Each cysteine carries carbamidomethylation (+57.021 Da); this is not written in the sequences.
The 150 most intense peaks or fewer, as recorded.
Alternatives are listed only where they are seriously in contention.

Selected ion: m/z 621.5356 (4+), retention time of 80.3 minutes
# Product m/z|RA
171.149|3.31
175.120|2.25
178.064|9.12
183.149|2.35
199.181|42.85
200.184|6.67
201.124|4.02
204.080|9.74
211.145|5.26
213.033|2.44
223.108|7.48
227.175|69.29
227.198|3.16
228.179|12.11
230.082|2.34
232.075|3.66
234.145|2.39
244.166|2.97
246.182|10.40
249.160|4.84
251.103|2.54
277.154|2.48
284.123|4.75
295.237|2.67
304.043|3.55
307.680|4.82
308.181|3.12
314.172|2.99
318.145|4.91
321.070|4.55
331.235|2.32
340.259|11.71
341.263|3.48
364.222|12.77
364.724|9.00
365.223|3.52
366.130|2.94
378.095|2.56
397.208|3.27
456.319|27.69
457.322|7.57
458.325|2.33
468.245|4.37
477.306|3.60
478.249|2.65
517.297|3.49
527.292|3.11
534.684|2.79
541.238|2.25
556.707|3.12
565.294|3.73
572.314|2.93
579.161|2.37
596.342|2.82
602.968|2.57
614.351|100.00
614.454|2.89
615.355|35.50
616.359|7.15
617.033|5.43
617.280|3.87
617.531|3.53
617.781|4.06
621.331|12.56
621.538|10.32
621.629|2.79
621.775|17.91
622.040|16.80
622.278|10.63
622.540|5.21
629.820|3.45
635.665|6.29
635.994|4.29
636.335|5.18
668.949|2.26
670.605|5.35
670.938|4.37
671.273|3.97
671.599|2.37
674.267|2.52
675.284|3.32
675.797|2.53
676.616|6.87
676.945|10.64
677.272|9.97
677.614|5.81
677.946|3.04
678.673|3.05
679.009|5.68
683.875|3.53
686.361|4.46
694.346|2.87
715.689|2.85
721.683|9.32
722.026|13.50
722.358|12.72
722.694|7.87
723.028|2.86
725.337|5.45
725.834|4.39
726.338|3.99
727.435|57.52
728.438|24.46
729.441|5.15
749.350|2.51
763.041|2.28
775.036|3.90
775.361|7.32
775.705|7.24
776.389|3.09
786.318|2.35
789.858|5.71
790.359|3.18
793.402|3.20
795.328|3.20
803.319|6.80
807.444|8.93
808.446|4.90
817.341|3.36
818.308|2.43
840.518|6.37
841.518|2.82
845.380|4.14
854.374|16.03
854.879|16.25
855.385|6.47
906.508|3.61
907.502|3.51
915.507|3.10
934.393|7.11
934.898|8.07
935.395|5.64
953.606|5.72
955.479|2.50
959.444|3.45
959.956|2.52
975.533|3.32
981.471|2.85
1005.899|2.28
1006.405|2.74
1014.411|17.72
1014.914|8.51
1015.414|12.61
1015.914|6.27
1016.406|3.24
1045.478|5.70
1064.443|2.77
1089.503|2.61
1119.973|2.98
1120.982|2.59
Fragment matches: y2 +VK at 246.182; y4 +PL at 456.319; y10 2+ at 565.294; y11 2+ +E at 629.820; y12 2+ +I at 686.361; y16 3+ at 635.665; y17 3+ +E at 678.673; y19 3+ +CE at 775.036; b2 +CC at 321.070; b4 +EE at 579.161; b8 2+ at 556.707; b16 2+ at 1014.411; b16 3+ at 676.616; b16-NH3 2+ at 1005.899; precursor-H2O 4+ at 617.033; precursor-NH3 4+ at 617.280; precursor 4+ at 621.538; y4 iso1 at 457.322; y4 iso2 at 458.325; precursor-NH3 4+ iso1 at 617.531; precursor-NH3 4+ iso2 at 617.781; y16 3+ iso1 at 635.994; y16 3+ iso2 at 636.335; b16 3+ iso1 at 676.945; y17 3+ iso1 at 679.009; b16-NH3 2+ iso1 at 1006.405; b16 2+ iso1 at 1014.914; b16 2+ iso2 at 1015.414; b16 2+ iso3 at 1015.914
Leading candidate: CCEEVRDYIEERSGEDPLVK (0.90)
Formula: C102H163N29O39S2
Bond coverage: 9 of 19
Protein match: Guanine nucleotide-binding protein G(T) subunit gamma-T1 (Gngt1, Q61012)
Residues whose order the peaks leave open: V5-Y8, E11-D16, P17-L18, V19-K20

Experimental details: Species: Mus musculus. Retinal proteomes of inherited retinal degeneration mouse models were compared with age- and sex-matched wild-type mice to find shared disease pathways and possible drug targets in retinitis pigmentosa. This set holds the rd10 cohort reared in darkness to postnatal day 28, then moved to cyclic light and sampled at postnatal day 38, with 6 rd10 and 6 wild-type retinas analysed by data-dependent acquisition. Recorded for this sample: material: retina; genotype: wild type; health: healthy; time: postnatal day 38; setting: dark rearing to postnatal day 28, then cyclic light rearing for 9 days; sex: female. The digestion used trypsin. Setup: Q Exactive, HCD.